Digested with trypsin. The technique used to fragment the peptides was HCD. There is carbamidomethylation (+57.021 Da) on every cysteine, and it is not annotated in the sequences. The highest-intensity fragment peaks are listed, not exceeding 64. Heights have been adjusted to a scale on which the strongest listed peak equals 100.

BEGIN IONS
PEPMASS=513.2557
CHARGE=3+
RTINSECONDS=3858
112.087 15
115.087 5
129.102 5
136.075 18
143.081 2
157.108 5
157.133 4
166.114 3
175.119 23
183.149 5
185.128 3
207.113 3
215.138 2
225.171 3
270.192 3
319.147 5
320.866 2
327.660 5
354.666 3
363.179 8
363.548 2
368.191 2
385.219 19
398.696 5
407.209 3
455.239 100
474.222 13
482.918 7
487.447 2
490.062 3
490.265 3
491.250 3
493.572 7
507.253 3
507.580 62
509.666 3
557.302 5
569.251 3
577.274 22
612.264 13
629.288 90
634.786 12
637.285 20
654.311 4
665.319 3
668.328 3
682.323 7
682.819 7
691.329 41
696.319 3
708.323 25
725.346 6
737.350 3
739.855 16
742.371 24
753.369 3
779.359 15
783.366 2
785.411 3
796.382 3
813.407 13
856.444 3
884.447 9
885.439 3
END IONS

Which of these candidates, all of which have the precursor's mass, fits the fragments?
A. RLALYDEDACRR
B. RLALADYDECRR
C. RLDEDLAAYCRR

Option C: RLDEDLAAYCRR. The b and y ions that match come to 7 for A, 7 for B and 21 for C.

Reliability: 0.99
Interpreted peaks:
- immonium R-NH3, 112.087
- internal AA-CO, 115.087
- immonium Y, 136.075
- internal AA, 143.081
- y1-H2O, 157.108
- internal LA-CO, 157.133
- y2²⁺, 166.114
- y1, 175.119
- internal LA, 185.128
- b2, 270.192
- y4-NH3²⁺, 319.147
- y4²⁺, 327.660
- y5-NH3²⁺, 354.666
- y5²⁺, 363.179
- b3-NH3, 368.191
- b3, 385.219
- y6²⁺, 398.696
- b7²⁺, 407.209
- y7²⁺, 455.239
- y3-NH3, 474.222
- y3, 491.250
- prec-H2O³⁺, 507.253
- prec-NH3³⁺, 507.580
- y9²⁺, 577.274
- b5-NH3, 612.264
- b5, 629.288
- y10²⁺, 634.786
- y4-NH3, 637.285
- y4, 654.311
- b11²⁺, 682.323
- y11-NH3²⁺, 682.819
- y11²⁺, 691.329
- y5-NH3, 708.323
- y5, 725.346
- b6, 742.371
- y6-NH3, 779.359
- a7, 785.411
- y6, 796.382
- b7, 813.407
- b8, 884.447